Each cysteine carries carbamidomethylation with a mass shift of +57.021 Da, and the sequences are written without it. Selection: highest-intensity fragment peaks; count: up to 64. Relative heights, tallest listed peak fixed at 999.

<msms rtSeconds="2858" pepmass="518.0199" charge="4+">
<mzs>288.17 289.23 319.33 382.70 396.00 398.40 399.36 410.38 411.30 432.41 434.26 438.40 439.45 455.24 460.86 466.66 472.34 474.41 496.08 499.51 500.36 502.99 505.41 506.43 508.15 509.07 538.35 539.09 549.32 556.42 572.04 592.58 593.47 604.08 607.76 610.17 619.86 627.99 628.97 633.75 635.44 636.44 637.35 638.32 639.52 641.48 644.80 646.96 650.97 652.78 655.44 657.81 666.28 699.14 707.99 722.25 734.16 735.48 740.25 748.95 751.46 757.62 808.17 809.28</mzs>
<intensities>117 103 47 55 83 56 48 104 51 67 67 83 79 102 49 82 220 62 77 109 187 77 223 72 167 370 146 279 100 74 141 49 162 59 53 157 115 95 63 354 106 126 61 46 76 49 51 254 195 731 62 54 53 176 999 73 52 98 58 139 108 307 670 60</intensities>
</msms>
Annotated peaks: {"y4": 434.26, "y5": 549.32, "y11²⁺": 593.47, "y12²⁺": 650.97, "y13²⁺": 707.99, "y14²⁺": 757.62, "y14³⁺": 505.41, "y15²⁺": 808.17, "y18³⁺": 633.75, "y19³⁺": 652.78, "b5": 455.24, "b7": 655.44, "b6-H2O": 538.35, "b8-H2O": 751.46}
Proposed sequence: LGANVTVNDGK[Label:13C(6)15N(2)]DLSQDAHAK[Label:13C(6)15N(2)] 0.99
Mods: a heavy SILAC label on K11 and a heavy SILAC label on K20; Elemental formula: C73[13C]12H141N23[15N]4O32; Error: -0.7 ppm; Explained intensity: 46%; Bond coverage: 9 of 19; Species: Staphylococcus aureus; Order taken from the database: A3-V5, G10-Q15, A17-K20

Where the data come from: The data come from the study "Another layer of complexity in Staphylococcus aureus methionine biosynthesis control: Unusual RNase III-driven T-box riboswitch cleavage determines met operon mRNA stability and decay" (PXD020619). Organism(s): Staphylococcus aureus subsp. aureus str. Newman. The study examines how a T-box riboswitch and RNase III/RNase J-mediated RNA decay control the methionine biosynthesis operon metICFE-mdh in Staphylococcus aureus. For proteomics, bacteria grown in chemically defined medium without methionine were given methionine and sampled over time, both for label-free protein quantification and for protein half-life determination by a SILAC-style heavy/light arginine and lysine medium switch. For digestion, trypsin was used. These are CID spectra. The fragment scans are low resolution (about ±0.5 m/z).